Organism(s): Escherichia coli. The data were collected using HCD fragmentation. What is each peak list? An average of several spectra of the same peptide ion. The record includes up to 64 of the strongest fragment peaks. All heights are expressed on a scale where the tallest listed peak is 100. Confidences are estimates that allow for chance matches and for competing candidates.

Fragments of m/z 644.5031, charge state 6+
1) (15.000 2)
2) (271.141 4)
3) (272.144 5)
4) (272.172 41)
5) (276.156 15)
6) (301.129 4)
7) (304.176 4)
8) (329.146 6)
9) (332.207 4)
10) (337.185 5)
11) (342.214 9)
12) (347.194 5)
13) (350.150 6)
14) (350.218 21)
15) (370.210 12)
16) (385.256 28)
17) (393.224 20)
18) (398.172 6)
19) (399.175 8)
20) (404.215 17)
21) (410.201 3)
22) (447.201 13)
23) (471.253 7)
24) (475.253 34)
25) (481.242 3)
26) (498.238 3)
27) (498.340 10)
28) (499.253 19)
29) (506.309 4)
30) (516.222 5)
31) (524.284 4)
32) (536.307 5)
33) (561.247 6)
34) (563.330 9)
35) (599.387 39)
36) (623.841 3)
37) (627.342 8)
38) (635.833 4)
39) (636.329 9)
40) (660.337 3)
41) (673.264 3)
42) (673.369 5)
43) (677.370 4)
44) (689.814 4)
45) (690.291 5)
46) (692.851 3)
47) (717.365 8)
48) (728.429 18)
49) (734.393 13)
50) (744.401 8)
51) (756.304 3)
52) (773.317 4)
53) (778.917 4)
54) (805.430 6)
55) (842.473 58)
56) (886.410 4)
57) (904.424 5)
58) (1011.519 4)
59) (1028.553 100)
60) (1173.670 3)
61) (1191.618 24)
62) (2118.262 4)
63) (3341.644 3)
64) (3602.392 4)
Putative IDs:
- VLHPLPRVDEIATDVDKTPHAWYFQQAGNGIFAR (0.60)
Ion assignments:
b_3-H2O: 332.207
b_3: 350.218
y_3: 393.224
y_4: 506.309
y_5: 563.330
y_6: 677.370
y_7-NH3: 717.365
y_7: 734.393
b_14(2+): 778.917
y_8: 805.430